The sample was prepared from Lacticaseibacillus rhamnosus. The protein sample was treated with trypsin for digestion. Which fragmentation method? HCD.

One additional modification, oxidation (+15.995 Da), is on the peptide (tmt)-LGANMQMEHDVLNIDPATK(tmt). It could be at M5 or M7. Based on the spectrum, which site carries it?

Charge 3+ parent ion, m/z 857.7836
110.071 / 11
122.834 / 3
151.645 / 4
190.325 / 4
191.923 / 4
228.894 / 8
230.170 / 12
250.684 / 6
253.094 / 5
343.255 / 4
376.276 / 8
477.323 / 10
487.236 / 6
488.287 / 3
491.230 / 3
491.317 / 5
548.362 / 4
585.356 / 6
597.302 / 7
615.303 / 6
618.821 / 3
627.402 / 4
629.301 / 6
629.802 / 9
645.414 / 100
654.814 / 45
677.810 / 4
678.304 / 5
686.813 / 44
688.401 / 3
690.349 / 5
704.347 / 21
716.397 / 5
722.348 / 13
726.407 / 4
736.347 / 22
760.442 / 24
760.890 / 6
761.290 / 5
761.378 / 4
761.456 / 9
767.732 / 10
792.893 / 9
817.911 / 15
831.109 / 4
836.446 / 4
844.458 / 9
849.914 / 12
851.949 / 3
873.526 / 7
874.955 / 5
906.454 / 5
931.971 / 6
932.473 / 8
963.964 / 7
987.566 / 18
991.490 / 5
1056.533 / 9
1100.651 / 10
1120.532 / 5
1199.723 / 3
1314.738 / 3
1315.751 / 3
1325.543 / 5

b5 at 716.397 and b6 at 844.458 can be explained by M7 but not by M5. Result: site M7, (tmt)-LGANMQM(ox)EHDVLNIDPATK(tmt).

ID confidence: secure
Peaks accounted for: [(110.07, "H immonium"), (230.17, "tag ion"), (253.09, "int. HD"), (343.26, "b1"), (376.28, "y1"), (477.32, "y2"), (548.36, "y3"), (585.36, "b4"), (627.40, "y4-H2O"), (629.30, "b9²⁺"), (629.80, "b9²⁺ M+1"), (645.41, "y4"), (677.81, "b10-H2O²⁺"), (678.30, "b10-NH3²⁺"), (686.81, "b10²⁺"), (688.40, "a5"), (716.40, "b5"), (726.41, "y11²⁺"), (736.35, "b11²⁺"), (760.44, "y5"), (792.89, "b12²⁺"), (836.45, "prec-CH4SO³⁺"), (844.46, "b6"), (849.91, "b13²⁺"), (873.53, "y6"), (906.45, "b14²⁺"), (963.96, "b15²⁺"), (987.57, "y7"), (991.49, "b7"), (1056.53, "b8-CH4SO"), (1100.65, "y8"), (1120.53, "b8"), (1199.72, "y9"), (1314.74, "y10"), (1315.75, "y10 M+1")]